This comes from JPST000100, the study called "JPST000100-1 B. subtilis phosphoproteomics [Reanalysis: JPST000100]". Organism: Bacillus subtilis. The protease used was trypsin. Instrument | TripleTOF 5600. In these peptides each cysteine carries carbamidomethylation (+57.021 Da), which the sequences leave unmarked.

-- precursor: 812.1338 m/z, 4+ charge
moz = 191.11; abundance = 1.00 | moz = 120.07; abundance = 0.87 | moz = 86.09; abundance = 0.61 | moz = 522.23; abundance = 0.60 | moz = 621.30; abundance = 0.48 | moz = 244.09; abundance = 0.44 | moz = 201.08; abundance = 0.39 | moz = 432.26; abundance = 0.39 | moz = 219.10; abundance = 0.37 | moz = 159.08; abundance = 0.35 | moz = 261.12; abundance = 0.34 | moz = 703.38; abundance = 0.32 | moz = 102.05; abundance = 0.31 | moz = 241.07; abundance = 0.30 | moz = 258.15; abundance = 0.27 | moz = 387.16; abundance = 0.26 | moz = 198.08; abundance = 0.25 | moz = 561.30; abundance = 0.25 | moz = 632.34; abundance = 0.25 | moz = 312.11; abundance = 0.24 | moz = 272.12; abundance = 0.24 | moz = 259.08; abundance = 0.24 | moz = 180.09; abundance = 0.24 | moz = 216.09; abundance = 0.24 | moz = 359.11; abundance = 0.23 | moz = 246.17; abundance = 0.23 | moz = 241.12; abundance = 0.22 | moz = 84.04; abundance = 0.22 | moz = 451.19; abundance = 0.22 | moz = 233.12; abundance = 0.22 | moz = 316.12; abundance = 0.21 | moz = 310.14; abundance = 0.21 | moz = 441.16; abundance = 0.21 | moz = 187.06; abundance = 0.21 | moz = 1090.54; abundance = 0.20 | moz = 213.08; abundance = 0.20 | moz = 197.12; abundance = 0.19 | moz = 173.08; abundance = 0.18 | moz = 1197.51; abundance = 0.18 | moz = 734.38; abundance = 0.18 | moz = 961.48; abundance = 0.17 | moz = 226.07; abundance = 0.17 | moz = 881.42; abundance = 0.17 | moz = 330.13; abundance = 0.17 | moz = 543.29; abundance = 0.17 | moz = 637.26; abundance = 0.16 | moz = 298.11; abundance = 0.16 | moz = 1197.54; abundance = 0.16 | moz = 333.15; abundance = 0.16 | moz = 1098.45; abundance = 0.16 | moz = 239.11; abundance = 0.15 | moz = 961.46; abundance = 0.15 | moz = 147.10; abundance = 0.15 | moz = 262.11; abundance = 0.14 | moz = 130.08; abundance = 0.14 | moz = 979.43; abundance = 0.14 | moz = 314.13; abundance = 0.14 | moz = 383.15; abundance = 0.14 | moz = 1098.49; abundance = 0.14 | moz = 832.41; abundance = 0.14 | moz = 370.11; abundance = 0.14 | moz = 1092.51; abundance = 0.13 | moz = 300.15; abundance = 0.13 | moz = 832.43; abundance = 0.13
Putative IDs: {"AFNEDPDTHAVIM(+15.99)IGEIGGTAEEEAAEWVK": 0.90}
Mods: oxidation on M13 | Elemental formula: C141H213N35O51S | Backbone bonds with an ion: 9 of 29 | Protein match: Succinate--CoA ligase [ADP-forming] subunit alpha (sucD, P80865) | Position in protein: 194-223 | Species: Bacillus subtilis
Peak annotations:
  432.26 y3
  561.30 y4
  632.34 y5
  703.38 y6
  832.41 y7
  961.46 y8
  333.15 b3
  1098.45 b10
  1197.51 b11
  543.29 y4-H2O
  316.12 b3-NH3